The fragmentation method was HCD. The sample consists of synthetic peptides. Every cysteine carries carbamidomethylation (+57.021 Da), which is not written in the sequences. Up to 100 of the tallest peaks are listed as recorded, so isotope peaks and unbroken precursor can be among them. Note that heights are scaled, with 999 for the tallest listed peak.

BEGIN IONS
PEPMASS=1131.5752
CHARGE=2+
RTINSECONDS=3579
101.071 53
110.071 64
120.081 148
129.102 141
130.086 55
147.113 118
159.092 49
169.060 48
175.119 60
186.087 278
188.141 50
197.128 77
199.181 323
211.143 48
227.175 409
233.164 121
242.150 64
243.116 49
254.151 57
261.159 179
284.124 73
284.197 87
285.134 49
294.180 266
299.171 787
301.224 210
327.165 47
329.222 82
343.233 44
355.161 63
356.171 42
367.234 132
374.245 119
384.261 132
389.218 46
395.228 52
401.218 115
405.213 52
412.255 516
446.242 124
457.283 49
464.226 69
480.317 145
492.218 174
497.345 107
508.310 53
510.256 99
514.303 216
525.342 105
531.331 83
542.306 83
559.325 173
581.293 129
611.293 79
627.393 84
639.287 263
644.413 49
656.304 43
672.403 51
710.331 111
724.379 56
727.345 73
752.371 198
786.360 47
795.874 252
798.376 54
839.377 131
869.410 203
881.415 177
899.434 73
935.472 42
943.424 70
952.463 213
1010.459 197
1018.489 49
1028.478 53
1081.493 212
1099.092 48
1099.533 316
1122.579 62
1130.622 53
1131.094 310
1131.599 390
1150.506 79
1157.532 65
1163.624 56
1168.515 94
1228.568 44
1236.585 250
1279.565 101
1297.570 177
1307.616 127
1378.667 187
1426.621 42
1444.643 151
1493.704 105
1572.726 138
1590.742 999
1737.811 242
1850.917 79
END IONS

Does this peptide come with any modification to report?
Nope.

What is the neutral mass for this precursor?
Multiplying (m/z − 1.00728) by 2 gives a neutral mass of 2261.136 Da.

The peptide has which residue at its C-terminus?
Lysine (K).

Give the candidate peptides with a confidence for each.
ILGQLFPDAAHFLEEASEFK (confidence 0.99)

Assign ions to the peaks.
mz,ion
101.071,Imm-Q
110.071,Imm-H
120.081,Imm-F
129.102,y1-H2O
130.086,y1-NH3
147.113,y1
186.087,internal GQ
199.181,a2
227.175,b2
233.164,internal LF-CO
242.150,internal QL
261.159,internal LF
284.124,internal PDA
284.197,b3
285.134,internal HF
294.180,y2
299.171,internal LGQ
355.161,internal PDAA
356.171,internal AHF
384.261,a4
389.218,internal QLF
395.228,b4-NH3
405.213,y3-H2O
412.255,b4
446.242,internal GQLF
492.218,internal PDAAH
497.345,a5
508.310,b5-NH3
510.256,y4
525.342,b5
581.293,y5
639.287,internal PDAAHF
644.413,a6
672.403,b6
710.331,y6
795.874,y14++
839.377,y7
869.410,y15++
952.463,y8
1018.489,y18++
1099.533,y9
1122.579,p-H2O++
1163.624,b11
1236.585,y10
1307.616,y11
1378.667,y12
1493.704,y13
1572.726,y14-H2O
1590.742,y14
1737.811,y15

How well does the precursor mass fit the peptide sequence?
The mass error is -0.4 ppm, as the calculated m/z is 1131.5757.